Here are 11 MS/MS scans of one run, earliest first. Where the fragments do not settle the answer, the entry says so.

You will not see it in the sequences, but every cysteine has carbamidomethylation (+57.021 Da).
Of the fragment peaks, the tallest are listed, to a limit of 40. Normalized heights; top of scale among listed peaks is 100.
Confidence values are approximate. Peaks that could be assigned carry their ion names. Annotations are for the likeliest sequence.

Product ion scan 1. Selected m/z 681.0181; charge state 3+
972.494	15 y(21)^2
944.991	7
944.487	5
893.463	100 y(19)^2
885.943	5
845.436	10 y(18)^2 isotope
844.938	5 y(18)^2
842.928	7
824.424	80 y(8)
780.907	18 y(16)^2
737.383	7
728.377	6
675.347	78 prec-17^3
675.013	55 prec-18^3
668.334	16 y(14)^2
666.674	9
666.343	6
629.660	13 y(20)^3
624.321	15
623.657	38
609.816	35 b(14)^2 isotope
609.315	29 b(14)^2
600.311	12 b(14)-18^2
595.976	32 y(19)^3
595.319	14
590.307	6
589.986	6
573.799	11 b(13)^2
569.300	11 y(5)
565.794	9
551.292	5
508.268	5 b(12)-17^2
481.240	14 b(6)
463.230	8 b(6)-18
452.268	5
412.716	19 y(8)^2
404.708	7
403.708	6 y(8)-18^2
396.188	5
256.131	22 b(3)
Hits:
- PGTPGAPKPATGNAPGTPNPNK (highly likely)

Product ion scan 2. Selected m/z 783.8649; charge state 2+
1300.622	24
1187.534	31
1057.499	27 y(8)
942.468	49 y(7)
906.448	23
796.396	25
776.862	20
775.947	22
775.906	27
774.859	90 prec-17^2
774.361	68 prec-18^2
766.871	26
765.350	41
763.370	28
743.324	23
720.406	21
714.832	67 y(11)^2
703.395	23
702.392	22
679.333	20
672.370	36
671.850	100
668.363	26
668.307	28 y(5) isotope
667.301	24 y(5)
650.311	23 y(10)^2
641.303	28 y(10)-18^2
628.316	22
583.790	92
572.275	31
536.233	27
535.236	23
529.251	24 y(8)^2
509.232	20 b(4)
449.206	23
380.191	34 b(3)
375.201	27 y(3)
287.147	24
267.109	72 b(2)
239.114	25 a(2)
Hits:
- HEIEDFKYEAER at M+1 (almost certain)

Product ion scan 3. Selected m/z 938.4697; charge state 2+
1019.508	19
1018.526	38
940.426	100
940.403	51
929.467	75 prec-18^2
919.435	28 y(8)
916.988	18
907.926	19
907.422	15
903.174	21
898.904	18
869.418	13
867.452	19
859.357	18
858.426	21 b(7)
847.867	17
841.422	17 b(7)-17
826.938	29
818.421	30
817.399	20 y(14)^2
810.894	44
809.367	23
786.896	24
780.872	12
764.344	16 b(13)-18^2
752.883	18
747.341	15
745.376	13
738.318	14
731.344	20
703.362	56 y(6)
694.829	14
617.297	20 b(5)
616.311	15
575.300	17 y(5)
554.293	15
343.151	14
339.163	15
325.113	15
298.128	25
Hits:
- ELMKDQLVTN(deam)QDEALK (about even)

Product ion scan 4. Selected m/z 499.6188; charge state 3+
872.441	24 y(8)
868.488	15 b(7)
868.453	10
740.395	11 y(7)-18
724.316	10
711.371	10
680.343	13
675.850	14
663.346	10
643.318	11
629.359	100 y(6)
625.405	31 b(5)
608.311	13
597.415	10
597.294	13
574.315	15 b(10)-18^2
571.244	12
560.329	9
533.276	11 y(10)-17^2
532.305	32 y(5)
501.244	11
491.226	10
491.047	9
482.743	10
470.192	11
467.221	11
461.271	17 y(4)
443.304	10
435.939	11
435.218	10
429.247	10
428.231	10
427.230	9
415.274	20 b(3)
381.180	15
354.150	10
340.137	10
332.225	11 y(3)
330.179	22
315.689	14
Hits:
- (+26)-IKFPINEPAEGKK (highly likely)

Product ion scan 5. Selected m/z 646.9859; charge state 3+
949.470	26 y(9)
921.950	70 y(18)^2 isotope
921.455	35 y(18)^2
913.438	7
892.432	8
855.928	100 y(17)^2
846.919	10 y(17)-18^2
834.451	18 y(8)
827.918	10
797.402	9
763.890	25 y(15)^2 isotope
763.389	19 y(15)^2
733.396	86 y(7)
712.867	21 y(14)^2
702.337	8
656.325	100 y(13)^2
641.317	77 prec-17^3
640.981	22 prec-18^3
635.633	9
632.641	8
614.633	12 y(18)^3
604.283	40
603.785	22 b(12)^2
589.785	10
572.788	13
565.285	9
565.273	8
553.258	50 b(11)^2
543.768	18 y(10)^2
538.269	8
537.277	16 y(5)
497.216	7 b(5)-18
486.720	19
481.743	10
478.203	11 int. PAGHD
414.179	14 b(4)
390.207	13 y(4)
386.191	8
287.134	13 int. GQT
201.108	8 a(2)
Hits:
- PMGQTLPAGHDTPVFGASR (almost certain)

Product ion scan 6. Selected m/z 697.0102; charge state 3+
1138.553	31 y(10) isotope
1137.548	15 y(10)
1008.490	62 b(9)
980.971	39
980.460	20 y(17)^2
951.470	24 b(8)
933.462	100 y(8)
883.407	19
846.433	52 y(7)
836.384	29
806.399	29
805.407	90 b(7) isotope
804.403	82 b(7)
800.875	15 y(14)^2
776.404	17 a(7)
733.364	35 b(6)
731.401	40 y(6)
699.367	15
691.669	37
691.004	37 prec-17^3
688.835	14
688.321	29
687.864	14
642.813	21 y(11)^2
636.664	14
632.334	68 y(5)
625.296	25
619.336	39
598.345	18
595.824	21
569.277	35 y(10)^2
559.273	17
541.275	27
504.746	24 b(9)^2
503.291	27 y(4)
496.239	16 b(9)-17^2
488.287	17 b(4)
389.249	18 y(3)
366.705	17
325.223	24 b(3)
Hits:
- KPVYMNAFGFSDVENNKK at M+1 (almost certain)

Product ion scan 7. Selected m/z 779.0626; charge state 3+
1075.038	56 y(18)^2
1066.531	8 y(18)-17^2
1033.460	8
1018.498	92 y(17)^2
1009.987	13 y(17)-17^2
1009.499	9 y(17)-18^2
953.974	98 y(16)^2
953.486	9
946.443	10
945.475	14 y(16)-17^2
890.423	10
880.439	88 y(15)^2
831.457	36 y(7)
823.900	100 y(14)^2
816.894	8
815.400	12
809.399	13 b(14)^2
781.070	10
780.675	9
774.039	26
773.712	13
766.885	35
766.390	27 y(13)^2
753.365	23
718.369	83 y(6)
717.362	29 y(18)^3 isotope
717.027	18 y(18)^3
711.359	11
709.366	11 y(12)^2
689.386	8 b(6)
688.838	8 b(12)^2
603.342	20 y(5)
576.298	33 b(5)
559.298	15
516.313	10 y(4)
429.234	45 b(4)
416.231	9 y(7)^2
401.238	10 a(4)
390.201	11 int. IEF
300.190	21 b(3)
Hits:
- SVIEFLN(deam)NKSENQIDSLEVR (more likely than not)
- SVIEFLNN(deam)KSENQIDSLEVR (less likely)
The peaks do not settle the modification site.

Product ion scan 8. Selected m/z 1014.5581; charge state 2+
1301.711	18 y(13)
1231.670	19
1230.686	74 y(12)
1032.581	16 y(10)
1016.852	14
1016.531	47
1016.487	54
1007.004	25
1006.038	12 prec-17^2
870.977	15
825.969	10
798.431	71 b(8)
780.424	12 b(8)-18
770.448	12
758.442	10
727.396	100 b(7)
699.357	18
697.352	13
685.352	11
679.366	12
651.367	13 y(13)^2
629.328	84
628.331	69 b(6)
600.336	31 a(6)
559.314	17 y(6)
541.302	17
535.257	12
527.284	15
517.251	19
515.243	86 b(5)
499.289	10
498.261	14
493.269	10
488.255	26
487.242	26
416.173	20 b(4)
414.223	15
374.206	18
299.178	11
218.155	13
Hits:
- TN(deam)AQVIVAPTFVNLQAAAAK (highly likely)
- TNAQ(deam)VIVAPTFVNLQAAAAK (less likely)
The peaks do not settle the modification site.

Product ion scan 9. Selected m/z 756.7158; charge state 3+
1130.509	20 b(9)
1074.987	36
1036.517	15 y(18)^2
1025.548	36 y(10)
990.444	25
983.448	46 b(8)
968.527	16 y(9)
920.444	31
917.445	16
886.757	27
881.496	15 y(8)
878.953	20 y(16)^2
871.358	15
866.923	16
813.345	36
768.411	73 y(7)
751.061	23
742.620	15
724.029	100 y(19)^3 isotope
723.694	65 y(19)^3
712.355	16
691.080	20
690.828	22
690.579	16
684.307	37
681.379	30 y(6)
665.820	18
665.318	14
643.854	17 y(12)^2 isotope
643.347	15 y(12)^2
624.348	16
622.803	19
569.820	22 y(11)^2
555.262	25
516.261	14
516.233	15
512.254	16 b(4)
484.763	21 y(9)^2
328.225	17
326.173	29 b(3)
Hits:
- VPEWEN(deam)NLFIGSLSGQHIAR (about even)
- VPEWENN(deam)LFIGSLSGQHIAR (about even)
The peaks do not settle the modification site.

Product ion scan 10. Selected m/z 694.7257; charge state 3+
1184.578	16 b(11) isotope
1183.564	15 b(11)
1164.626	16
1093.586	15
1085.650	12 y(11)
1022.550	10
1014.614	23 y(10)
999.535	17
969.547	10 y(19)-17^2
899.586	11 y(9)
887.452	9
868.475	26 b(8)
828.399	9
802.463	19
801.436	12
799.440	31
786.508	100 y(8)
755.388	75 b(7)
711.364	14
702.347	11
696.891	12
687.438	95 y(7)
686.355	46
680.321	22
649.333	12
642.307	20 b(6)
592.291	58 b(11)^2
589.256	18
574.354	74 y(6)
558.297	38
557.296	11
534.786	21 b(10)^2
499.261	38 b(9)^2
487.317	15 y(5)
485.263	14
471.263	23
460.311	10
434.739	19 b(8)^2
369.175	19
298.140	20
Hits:
- (+26)-TAKGEEILEADIVLSAVGIK (about even)

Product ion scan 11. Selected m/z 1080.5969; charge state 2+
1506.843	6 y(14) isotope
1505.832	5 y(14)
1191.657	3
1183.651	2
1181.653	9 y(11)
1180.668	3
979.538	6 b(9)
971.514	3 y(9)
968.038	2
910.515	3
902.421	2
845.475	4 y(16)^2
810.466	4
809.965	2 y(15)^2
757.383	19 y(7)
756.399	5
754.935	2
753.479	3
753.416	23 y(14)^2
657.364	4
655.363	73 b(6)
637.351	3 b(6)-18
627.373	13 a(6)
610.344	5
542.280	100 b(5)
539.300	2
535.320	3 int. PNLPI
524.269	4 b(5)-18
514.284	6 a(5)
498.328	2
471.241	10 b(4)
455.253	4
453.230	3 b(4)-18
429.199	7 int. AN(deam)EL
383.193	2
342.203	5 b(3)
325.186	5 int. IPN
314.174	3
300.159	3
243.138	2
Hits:
- DLIEAIPNLPITLPAN(deam)ELGR (more likely than not)

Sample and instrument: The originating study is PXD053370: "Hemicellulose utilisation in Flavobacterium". Organism: Flavobacterium sp. F52. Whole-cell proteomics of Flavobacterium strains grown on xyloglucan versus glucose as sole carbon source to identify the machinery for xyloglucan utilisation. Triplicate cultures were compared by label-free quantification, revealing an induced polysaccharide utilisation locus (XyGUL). Digestion was done with trypsin. Instrument used: Orbitrap Fusion.